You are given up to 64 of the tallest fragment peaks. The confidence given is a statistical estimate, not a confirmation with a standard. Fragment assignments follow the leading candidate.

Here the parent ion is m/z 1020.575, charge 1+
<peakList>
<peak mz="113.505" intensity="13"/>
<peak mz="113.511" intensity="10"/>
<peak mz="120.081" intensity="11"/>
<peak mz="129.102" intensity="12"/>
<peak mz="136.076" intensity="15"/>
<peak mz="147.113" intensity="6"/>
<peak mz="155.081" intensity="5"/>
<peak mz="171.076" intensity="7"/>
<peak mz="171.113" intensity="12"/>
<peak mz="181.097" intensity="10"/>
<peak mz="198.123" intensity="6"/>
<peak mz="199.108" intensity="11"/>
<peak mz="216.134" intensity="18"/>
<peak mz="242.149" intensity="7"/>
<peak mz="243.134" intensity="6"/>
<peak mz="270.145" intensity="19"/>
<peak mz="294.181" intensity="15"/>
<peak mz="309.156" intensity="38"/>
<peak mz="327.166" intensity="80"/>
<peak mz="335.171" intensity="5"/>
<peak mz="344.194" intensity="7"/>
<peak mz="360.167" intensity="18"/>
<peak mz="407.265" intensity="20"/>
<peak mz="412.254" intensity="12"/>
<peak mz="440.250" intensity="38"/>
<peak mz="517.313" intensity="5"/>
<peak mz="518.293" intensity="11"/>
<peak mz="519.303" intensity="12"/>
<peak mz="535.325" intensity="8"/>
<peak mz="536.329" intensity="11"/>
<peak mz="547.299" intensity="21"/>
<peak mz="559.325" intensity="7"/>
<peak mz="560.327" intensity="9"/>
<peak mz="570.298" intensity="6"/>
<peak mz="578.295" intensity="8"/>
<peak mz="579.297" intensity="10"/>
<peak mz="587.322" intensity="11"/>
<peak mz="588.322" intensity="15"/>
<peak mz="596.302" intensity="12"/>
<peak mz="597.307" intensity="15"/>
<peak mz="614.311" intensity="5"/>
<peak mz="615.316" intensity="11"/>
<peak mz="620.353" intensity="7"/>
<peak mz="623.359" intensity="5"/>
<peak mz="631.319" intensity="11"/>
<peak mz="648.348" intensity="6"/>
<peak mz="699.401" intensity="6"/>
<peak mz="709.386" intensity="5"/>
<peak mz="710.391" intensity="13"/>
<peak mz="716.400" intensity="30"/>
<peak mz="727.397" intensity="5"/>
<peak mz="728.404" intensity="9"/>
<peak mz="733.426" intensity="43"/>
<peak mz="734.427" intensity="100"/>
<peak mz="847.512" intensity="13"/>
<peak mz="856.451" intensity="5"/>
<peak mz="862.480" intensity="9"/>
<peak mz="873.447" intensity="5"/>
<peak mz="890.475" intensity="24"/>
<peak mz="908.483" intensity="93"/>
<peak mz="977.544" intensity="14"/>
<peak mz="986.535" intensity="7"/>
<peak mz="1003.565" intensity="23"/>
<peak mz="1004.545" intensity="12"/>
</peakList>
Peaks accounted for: 147.11 (y1 +K), 294.18 (y2 +F), 407.27 (y3 +L), 535.33 (y4 +Q), 733.43 (y6 +PT), 614.31 (b6), 727.40 (b7 +L), 129.10 (y1-H2O), 517.31 (y4-H2O), 518.29 (y4-NH3), 716.40 (y6-NH3), 596.30 (b6-H2O), 709.39 (b7-H2O), 856.45 (b8-H2O), 699.40 (a7), 120.08 (imm. F)
Peptide: SSLPTQLFK (99%)
Mods: none | Elemental formula: C47H77N11O14 | Bonds covered: 5 of 8 | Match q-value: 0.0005 | Protein match: Insulin-like growth factor 1 (IGF1, P05019) | Location: 5-13 | Protein's organism: Homo sapiens | Order not fixed by the main ion series: S1-L3, P4-T5

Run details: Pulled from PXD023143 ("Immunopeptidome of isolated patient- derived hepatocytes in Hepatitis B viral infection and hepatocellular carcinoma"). Sample origin: Homo sapiens. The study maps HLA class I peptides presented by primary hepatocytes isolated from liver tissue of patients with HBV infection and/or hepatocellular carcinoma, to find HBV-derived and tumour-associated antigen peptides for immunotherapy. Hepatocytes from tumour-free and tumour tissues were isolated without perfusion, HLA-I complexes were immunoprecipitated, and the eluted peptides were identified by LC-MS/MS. The sample: extract: HLA-I bound peptides (immunoprecipitation). These are peptides measured without any protease digest. Mass spectrometer: Orbitrap Fusion Lumos. Fragmentation method: HCD.